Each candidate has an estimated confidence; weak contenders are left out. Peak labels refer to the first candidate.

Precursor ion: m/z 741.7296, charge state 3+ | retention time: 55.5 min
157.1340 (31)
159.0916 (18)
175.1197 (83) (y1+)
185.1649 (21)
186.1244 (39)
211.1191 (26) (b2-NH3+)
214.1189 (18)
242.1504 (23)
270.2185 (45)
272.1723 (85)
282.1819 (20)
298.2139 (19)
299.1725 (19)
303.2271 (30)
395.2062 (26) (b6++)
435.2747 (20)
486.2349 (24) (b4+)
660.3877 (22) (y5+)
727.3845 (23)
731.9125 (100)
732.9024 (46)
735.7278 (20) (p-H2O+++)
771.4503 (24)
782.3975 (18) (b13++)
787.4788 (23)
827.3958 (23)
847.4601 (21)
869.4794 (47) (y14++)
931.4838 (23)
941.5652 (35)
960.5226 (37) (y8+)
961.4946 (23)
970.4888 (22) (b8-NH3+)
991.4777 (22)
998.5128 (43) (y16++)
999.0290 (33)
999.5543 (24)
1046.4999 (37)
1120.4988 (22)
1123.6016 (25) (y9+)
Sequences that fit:
1. AREEFRPTIYSNVIK(prop)GMR (confidence 0.40)

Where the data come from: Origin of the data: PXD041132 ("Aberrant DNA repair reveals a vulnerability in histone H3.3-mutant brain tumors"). Species: Homo sapiens. Conditions of this sample: strain: U2OS; material: cells (histone gel bands from total extract). The enzyme used for digestion was trypsin. For these measurements the instrument was Q Exactive HF and fragmentation was done by HCD.